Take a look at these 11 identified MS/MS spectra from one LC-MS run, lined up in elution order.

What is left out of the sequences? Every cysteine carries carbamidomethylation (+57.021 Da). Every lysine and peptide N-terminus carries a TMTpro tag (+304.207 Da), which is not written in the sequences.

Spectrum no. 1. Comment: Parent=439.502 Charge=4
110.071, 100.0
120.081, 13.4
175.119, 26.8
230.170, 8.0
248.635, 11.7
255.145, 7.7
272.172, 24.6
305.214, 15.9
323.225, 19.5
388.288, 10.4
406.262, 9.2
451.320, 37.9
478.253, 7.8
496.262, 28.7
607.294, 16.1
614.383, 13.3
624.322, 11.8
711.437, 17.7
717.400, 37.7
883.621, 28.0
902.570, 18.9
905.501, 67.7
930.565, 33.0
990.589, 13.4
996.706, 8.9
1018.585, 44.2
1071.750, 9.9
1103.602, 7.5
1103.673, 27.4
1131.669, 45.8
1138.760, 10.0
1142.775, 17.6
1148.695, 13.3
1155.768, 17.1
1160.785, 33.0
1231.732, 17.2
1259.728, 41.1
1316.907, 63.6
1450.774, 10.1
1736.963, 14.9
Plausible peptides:
- TLDRDLLQHSPR - 99%
Explained intensity: 55%
Peak assignments: y1 = 175.119, y2 = 272.172, y4 = 496.262, y4++ = 248.635, y5 = 624.322, b1 = 406.262, b5 = 905.501, b6 = 1018.585, b7 = 1131.669, b8 = 1259.728, y2-NH3 = 255.145, y4-H2O = 478.253, y5-NH3 = 607.294, y9-H2O = 1103.602, a6 = 990.589, a7 = 1103.673, a8 = 1231.732, imm. H = 110.071, whole tag = 305.214

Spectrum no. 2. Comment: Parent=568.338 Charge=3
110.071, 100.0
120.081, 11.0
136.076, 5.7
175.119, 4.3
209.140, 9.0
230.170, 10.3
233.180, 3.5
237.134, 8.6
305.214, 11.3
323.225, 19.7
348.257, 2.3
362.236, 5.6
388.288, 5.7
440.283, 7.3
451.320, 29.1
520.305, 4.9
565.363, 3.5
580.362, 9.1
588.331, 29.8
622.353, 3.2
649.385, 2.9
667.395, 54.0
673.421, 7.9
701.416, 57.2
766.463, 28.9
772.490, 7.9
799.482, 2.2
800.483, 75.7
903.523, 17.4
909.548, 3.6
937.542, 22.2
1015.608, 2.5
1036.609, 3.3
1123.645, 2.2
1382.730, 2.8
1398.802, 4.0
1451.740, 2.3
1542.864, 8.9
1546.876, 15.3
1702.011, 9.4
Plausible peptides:
- GPELVHVSEK - 99%
Explained intensity: 79%
Peak assignments: y1 = 451.320, y2 = 580.362, y3 = 667.395, y4 = 766.463, y5 = 903.523, b1 = 362.236, b3 = 588.331, b4 = 701.416, b5 = 800.483, b6 = 937.542, b7 = 1036.609, b8 = 1123.645, y3-H2O = 649.385, a4 = 673.421, a5 = 772.490, a6 = 909.548, internal VH-CO = 209.140, internal VH = 237.134, imm. H = 110.071, whole tag = 305.214

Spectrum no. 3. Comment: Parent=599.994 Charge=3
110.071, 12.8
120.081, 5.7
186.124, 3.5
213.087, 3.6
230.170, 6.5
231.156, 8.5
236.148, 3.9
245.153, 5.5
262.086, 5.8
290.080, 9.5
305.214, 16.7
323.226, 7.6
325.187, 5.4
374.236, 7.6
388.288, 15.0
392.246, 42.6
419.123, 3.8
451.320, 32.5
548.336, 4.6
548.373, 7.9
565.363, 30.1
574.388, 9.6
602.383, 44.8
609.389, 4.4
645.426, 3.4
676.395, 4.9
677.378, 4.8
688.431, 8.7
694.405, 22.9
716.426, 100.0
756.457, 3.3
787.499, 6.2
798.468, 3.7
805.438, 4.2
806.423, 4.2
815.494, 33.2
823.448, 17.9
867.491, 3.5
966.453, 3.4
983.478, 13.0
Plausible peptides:
- SPLNVCEENK - 99%
Explained intensity: 81%
Peak assignments: y1 = 451.320, y2 = 565.363, y3 = 694.405, y4 = 823.448, y5 = 983.478, b1 = 392.246, b3 = 602.383, b4 = 716.426, b5 = 815.494, y2-NH3 = 548.336, y3-H2O = 676.395, y3-NH3 = 677.378, y4-H2O = 805.438, y4-NH3 = 806.423, y5-NH3 = 966.453, b5-NH3 = 798.468, a3 = 574.388, a4 = 688.431, a5 = 787.499, internal CE-CO = 262.086, internal CE = 290.080, internal PLN = 325.187, internal CEE = 419.123, whole tag = 305.214

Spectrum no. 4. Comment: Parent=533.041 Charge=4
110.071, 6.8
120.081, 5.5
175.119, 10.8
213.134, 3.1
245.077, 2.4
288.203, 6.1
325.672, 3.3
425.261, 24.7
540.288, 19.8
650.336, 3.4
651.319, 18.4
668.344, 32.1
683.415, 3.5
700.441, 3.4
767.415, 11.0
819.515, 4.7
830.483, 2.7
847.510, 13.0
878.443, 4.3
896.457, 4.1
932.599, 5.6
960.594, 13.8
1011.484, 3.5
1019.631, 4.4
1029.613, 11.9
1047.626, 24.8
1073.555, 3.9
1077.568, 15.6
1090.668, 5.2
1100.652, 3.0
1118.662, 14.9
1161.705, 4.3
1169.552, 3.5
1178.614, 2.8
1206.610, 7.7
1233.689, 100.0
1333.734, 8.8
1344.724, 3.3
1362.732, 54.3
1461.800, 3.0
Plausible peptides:
- RAPAFLSADEVQDHLR - 99%
Explained intensity: 91%
Peak assignments: y1 = 175.119, y2 = 288.203, y3 = 425.261, y3++ = 213.134, y4 = 540.288, y5 = 668.344, y6 = 767.415, y7 = 896.457, y8 = 1011.484, y10 = 1169.552, b4 = 700.441, b5 = 847.510, b6 = 960.594, b7 = 1047.626, b8 = 1118.662, b9 = 1233.689, b10 = 1362.732, b11 = 1461.800, y5-H2O = 650.336, y5-NH3 = 651.319, y5-H2O++ = 325.672, y7-H2O = 878.443, b4-NH3 = 683.415, b5-NH3 = 830.483, b7-H2O = 1029.613, b8-H2O = 1100.652, b10-H2O = 1344.724, a5 = 819.515, a6 = 932.599, a7 = 1019.631, a8 = 1090.668, internal DE = 245.077, imm. H = 110.071, imm. F = 120.081

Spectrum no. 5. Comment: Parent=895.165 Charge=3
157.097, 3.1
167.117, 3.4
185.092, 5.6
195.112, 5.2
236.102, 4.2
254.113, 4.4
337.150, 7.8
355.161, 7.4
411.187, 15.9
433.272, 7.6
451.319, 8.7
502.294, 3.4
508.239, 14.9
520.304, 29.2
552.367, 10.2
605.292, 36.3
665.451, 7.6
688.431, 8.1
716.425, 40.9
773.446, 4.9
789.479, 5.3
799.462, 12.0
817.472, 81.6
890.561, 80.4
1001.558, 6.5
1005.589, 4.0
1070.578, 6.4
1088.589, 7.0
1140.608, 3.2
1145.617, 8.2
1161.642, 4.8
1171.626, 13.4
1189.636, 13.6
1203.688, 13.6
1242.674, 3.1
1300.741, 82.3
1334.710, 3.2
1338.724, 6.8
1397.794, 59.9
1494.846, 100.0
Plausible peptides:
- GASPVTPSSTPPPPTDPQLTK - 99%
Explained intensity: 93%
Peak assignments: y1 = 451.319, y2 = 552.367, y3 = 665.451, y5 = 890.561, y6 = 1005.589, y8 = 1203.688, y9 = 1300.741, y10 = 1397.794, y11 = 1494.846, b2 = 433.272, b3 = 520.304, b5 = 716.425, b6 = 817.472, b8 = 1001.558, b9 = 1088.589, b10 = 1189.636, b3-H2O = 502.294, b6-H2O = 799.462, b9-H2O = 1070.578, b10-H2O = 1171.626, a5 = 688.431, a6 = 789.479, a10 = 1161.642, internal SP-CO = 157.097, internal PP-CO = 167.117, internal SP = 185.092, internal PP = 195.112, internal PPTD = 411.187, internal PPPTD = 508.239, internal PPPPTD = 605.292

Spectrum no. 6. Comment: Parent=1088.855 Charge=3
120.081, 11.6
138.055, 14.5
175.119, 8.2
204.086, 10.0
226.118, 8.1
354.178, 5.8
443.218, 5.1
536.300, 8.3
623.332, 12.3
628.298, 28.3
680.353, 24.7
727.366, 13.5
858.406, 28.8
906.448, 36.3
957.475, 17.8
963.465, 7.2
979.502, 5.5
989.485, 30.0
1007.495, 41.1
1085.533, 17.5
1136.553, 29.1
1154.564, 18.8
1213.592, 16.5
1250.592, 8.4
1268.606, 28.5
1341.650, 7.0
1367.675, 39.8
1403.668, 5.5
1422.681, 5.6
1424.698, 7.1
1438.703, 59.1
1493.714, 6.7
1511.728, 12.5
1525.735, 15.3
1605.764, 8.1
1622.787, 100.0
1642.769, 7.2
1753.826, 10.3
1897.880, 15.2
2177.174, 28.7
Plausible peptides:
- SGSSGPETFNVGSMPSPQQQVMVGQMHR - 99%
Explained intensity: 91%
Peak assignments: y1 = 175.119, y3 = 443.218, y5 = 628.298, y6 = 727.366, y7 = 858.406, y8 = 957.475, y9 = 1085.533, y10 = 1213.592, y11 = 1341.650, y12 = 1438.703, y13 = 1525.735, y14 = 1622.787, y15 = 1753.826, y17 = 1897.880, b3 = 536.300, b4 = 623.332, b5 = 680.353, b7 = 906.448, b8 = 1007.495, b9 = 1154.564, b10 = 1268.606, b11 = 1367.675, b12 = 1424.698, b13 = 1511.728, b14 = 1642.769, y14-NH3 = 1605.764, b8-H2O = 989.485, b9-H2O = 1136.553, b10-H2O = 1250.592, b13-H2O = 1493.714, a8 = 979.502, internal PQ = 226.118, internal PQQ = 354.178, imm. F = 120.081

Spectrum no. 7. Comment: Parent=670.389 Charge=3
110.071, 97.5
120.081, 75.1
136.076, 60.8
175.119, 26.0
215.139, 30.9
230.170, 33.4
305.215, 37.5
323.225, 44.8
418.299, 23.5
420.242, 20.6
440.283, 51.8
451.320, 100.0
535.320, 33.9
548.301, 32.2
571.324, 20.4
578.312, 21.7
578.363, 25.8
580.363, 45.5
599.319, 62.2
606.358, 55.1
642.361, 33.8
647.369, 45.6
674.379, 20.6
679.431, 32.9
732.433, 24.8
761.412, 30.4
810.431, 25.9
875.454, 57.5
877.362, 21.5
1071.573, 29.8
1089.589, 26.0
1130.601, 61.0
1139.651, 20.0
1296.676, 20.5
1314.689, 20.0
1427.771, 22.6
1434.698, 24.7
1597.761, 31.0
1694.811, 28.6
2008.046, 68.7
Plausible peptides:
- DAGVNNLTIQVEK - 99%
Explained intensity: 30%
Peak assignments: y1 = 451.320, y2 = 580.363, y3 = 679.431, b1 = 420.242, b3 = 548.301, b4 = 647.369, b5 = 761.412, b6 = 875.454, b8 = 1089.589, b8-H2O = 1071.573, whole tag = 305.215

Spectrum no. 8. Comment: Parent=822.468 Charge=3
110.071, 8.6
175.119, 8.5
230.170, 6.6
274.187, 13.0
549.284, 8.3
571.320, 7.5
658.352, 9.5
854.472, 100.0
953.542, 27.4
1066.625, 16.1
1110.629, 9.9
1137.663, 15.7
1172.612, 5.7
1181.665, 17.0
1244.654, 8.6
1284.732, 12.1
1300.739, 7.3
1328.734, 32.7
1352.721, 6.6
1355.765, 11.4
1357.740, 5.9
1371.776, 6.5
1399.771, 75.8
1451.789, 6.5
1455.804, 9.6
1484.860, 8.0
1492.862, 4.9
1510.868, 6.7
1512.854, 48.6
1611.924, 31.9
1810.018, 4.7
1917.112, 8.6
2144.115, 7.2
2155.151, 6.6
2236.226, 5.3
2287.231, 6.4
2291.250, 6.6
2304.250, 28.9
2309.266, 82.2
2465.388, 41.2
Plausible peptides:
- EDKEAFAIVPVSPAEVR - 99%
Explained intensity: 70%
Peak assignments: y1 = 175.119, y2 = 274.187, y5 = 571.320, y6 = 658.352, y8 = 854.472, y9 = 953.542, y10 = 1066.625, y11 = 1137.663, y12 = 1284.732, y13 = 1355.765, y15 = 1917.112, b2 = 549.284, b4 = 1110.629, b5 = 1181.665, b6 = 1328.734, b7 = 1399.771, b8 = 1512.854, b9 = 1611.924, a6 = 1300.739, a7 = 1371.776, a8 = 1484.860, prec = 2465.388

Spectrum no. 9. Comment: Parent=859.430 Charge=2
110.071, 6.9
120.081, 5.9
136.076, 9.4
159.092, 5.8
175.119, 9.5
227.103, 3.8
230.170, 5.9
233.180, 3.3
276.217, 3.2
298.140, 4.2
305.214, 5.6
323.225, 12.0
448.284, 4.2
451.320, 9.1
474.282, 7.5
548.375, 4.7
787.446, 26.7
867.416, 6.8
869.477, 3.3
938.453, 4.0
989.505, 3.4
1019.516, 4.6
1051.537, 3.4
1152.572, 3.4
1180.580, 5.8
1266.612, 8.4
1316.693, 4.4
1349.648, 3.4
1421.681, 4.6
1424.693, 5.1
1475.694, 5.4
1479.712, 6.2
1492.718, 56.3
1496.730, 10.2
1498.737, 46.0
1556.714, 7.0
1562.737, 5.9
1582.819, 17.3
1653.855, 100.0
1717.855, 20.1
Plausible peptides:
- M[Oxidation]NYSDAIEWLR - 99%
Explained intensity: 26%
Peak assignments: y1 = 175.119, y3 = 474.282, y6 = 787.446, y8 = 989.505, y9 = 1152.572, y10 = 1266.612, b5-CH4SO = 867.416, b6-CH4SO = 938.453, b7-CH4SO = 1051.537, b8-CH4SO = 1180.580, prec = 1717.855, imm. Y = 136.076, imm. W = 159.092, whole tag = 305.214

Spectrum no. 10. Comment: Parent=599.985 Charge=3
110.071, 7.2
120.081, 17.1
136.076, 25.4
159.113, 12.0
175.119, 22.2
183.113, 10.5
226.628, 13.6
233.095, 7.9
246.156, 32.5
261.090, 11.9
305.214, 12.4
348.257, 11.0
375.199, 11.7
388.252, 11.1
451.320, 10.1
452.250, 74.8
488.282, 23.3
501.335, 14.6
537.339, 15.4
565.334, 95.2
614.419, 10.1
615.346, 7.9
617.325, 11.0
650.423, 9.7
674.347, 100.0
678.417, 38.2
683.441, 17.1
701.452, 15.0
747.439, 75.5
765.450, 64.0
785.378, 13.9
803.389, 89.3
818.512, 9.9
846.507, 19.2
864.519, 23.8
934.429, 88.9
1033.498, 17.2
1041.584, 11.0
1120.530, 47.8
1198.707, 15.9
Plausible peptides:
- M[Oxidation]LLSVMEGELEAR - 99%
Explained intensity: 84%
Peak assignments: y1 = 175.119, y2 = 246.156, y3 = 375.199, y4 = 488.282, y5 = 617.325, y6 = 674.347, y7 = 803.389, y8 = 934.429, y9 = 1033.498, y10 = 1120.530, b1 = 452.250, b2 = 565.334, b3 = 678.417, b4 = 765.450, b5 = 864.519, y7-H2O = 785.378, b2-CH4SO = 501.335, b3-CH4SO = 614.419, b4-CH4SO = 701.452, b4-H2O = 747.439, b5-H2O = 846.507, a2 = 537.339, a3 = 650.423, internal ME-CO = 233.095, internal ME = 261.090, whole tag = 305.214

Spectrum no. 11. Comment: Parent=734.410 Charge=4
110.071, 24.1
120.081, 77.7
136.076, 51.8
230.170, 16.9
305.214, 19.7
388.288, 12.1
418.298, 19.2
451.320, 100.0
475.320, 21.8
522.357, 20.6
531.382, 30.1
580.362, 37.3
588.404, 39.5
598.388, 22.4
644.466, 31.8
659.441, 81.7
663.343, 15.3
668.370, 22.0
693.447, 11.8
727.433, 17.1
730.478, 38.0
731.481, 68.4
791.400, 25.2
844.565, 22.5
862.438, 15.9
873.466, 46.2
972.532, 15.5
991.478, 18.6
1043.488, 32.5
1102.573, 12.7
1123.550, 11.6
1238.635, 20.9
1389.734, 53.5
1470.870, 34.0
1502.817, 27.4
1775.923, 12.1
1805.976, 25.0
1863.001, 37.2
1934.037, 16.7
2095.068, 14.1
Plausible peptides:
- GLIAAICAGPTALLAHEVGFGCK - 90%
Explained intensity: 35%
Peak assignments: y1 = 451.320, y3 = 668.370, b2 = 475.320, b3 = 588.404, b4 = 659.441, b5 = 730.478, imm. H = 110.071, imm. F = 120.081, whole tag = 305.214

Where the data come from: Sample organism: Rattus norvegicus. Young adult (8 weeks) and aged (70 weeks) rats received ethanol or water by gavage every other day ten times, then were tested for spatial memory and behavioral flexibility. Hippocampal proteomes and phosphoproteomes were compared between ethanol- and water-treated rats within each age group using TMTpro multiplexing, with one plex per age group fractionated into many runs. Sample conditions: material: hippocampus; time: young adult (8 weeks old at start); tmt mix: ethanol gavage and water gavage rats; fraction: 24. Digestion was done with trypsin. Note that the instrument was Q Exactive HF.